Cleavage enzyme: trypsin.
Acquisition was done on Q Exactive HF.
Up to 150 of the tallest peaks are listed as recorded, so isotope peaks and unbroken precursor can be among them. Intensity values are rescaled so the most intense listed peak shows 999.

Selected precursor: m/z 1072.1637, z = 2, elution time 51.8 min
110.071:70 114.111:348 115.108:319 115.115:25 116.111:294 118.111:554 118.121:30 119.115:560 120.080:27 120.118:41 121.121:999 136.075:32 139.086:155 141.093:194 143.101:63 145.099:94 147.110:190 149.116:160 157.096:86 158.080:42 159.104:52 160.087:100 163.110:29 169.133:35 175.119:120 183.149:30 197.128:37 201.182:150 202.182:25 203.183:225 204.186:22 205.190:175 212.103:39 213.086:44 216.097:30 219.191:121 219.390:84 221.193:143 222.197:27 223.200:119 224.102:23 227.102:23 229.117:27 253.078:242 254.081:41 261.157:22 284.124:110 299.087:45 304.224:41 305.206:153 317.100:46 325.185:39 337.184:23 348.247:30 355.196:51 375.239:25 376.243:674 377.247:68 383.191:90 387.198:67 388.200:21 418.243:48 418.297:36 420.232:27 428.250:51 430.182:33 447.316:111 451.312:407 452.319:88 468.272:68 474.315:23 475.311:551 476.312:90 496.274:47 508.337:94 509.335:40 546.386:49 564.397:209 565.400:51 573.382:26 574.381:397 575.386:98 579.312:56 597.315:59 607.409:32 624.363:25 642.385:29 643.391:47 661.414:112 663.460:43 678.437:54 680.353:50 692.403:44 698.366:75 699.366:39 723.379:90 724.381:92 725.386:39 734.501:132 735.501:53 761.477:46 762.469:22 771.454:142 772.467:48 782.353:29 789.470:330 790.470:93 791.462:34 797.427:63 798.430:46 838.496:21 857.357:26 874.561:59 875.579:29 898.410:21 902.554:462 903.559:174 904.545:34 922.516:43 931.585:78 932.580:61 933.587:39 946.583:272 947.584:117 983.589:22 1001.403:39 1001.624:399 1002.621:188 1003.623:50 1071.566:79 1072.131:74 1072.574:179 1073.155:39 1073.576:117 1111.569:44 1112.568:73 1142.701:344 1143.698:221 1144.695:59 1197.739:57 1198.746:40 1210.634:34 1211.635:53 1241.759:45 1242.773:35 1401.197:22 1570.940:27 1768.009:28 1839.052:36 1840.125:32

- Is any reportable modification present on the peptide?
  Yes, this peptide has an iTRAQ 8-plex tag on the N-terminus and an iTRAQ 8-plex tag on K15.

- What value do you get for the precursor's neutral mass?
  From (m/z − 1.00728) × 2 we get 2142.313 Da.

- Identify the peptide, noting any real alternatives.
  1. [iTRAQ8plex]-AVVSQLVPVPDAVLK[iTRAQ8plex] [firm]

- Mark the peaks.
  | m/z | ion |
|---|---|
| 114.111 | reporter ion |
| 115.108 | reporter ion |
| 115.115 | reporter ion |
| 116.111 | reporter ion |
| 118.111 | reporter ion |
| 118.121 | reporter ion |
| 119.115 | reporter ion |
| 120.118 | reporter ion |
| 121.121 | reporter ion |
| 169.133 | int VP-CO |
| 197.128 | int VP |
| 213.086 | int PD |
| 216.097 | int SQ |
| 284.124 | int PDA |
| 348.247 | a1+ |
| 376.243 | b1+ |
| 377.247 | b1+ M+1 |
| 383.191 | int VPDA |
| 447.316 | a2+ |
| 451.312 | y1+ |
| 452.319 | y1+ M+1 |
| 475.311 | b2+ |
| 476.312 | b2+ M+1 |
| 496.274 | int PDAVL |
| 546.386 | a3+ |
| 564.397 | y2+ |
| 565.400 | y2+ M+1 |
| 574.381 | b3+ |
| 575.386 | b3+ M+1 |
| 579.312 | int PVPDAV |
| 643.391 | b4-H2O+ |
| 661.414 | b4+ |
| 663.460 | y3+ |
| 734.501 | y4+ |
| 735.501 | y4+ M+1 |
| 761.477 | a5+ |
| 771.454 | b5-H2O+ |
| 789.470 | b5+ |
| 790.470 | b5+ M+1 |
| 874.561 | a6+ |
| 902.554 | b6+ |
| 903.559 | b6+ M+1 |
| 946.583 | y6+ |
| 947.584 | y6+ M+1 |
| 1001.624 | b7+ |
| 1002.621 | b7+ M+1 |
| 1003.623 | b7+ M+2 |
| 1142.701 | y8+ |
| 1143.698 | y8+ M+1 |
| 1144.695 | y8+ M+2 |
| 1197.739 | b9+ |
| 1198.746 | b9+ M+1 |
| 1241.759 | y9+ |
| 1242.773 | y9+ M+1 |

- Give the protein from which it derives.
  Alpha-mannosidase (C7M84_021358, A0A3R7QZR3), residues 552 to 566.

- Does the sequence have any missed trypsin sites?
  Zero missed sites.

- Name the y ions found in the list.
  y1, y2, y3, y4, y6, y8 and y9.

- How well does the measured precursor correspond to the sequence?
  The error is -5.1 ppm relative to the theoretical m/z of 1072.1692.